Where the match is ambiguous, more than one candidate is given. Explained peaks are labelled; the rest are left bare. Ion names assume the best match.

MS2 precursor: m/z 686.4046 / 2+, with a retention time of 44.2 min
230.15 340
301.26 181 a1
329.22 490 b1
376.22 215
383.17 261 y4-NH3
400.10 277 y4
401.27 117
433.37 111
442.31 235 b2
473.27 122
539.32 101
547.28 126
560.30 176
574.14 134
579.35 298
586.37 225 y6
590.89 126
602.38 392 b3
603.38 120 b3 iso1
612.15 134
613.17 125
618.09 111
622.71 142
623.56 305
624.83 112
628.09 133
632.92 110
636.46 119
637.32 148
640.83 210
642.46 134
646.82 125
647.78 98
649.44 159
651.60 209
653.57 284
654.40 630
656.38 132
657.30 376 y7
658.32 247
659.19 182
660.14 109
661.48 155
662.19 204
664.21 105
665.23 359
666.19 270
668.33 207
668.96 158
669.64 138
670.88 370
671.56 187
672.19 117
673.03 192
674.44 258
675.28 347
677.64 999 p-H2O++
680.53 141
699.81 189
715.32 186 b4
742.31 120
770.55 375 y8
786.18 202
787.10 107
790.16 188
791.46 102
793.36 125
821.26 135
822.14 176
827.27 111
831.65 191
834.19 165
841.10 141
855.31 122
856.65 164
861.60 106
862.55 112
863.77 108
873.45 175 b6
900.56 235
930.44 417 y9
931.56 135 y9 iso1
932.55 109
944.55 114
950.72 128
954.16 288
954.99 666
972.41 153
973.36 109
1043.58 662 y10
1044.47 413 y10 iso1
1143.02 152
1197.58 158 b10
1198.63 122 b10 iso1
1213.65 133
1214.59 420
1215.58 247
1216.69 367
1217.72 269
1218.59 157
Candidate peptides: {"[TMT6plex]-VLC[Carbamidomethyl]IASVPGAR": "near certain, 99%"}
Modified residues: a TMT 6/10/11-plex tag on the N-terminus and carbamidomethylation on C3
Share of listed intensity explained: 29%
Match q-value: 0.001
Protein: C-Jun-amino-terminal kinase-interacting protein 4 (SPAG9, O60271)
Protein positions: 792-802
Precursor neutral mass: 1370.795 Da
Peptide ends: one end was not made by the enzyme

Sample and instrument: Sample origin: Homo sapiens. The sample: material: cells (streptavidin-enriched proximity-labeled proteins); genotype: doxycycline-inducible AT1R-APEX overexpression; extract: biotin-streptavidin enrichment; method: TMT multiplexed labeling, Orbitrap. Cleaved with trypsin. Fragment ions were generated by CID. Expect fragment mass errors of up to 0.5 m/z.